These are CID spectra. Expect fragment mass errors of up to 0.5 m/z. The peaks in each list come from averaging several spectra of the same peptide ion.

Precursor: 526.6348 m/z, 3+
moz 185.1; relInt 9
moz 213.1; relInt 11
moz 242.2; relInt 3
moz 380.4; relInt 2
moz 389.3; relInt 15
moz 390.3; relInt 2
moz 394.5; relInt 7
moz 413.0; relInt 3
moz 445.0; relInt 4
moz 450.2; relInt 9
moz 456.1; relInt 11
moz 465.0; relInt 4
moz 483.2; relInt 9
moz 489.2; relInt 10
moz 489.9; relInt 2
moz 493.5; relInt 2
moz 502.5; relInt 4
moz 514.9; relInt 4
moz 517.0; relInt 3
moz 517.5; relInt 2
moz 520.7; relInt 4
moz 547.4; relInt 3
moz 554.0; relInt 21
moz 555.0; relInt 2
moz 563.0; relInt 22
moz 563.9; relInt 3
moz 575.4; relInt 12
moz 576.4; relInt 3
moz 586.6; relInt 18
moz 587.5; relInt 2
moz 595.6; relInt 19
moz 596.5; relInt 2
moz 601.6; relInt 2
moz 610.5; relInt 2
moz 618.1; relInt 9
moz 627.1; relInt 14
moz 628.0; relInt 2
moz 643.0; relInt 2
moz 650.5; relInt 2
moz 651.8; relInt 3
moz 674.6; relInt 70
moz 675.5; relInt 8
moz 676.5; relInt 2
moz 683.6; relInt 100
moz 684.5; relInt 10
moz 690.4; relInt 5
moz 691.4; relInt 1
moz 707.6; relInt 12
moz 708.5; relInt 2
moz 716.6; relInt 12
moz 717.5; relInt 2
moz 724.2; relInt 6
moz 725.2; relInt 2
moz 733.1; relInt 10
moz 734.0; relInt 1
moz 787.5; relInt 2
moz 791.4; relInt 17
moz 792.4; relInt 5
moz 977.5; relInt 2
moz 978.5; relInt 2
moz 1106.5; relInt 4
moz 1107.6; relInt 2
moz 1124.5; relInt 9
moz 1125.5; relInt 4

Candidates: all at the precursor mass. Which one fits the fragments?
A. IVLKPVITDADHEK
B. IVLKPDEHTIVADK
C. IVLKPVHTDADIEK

Option C: IVLKPVHTDADIEK. Matched b and y ions per candidate: 12 for A, 8 for B and 19 for C.

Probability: 99%
Fragment ions: 389.3 [y3]; 575.4 [y5]; 690.4 [y6]; 791.4 [y7]; 465.0 [y8²⁺]; 1124.5 [y10]; 563.0 [y10²⁺]; 627.1 [y11²⁺]; 683.6 [y12²⁺]; 733.1 [y13²⁺]; 489.2 [y13³⁺]; 213.1 [b2]; 650.5 [b6]; 787.5 [b7]; 394.5 [b7²⁺]; 445.0 [b8²⁺]; 502.5 [b9²⁺]; 595.6 [b11²⁺]; 651.8 [b12²⁺]; 716.6 [b13²⁺]; 554.0 [y10-H2O²⁺]; 618.1 [y11-H2O²⁺]; 674.6 [y12-H2O²⁺]; 586.6 [b11-H2O²⁺]; 707.6 [b13-H2O²⁺]; 185.1 [a2]; 520.7 [parent-H2O³⁺]; 390.3 [y3 iso1]; 576.4 [y5 iso1]; 691.4 [y6 iso1]; 792.4 [y7 iso1]; 1125.5 [y10 iso1]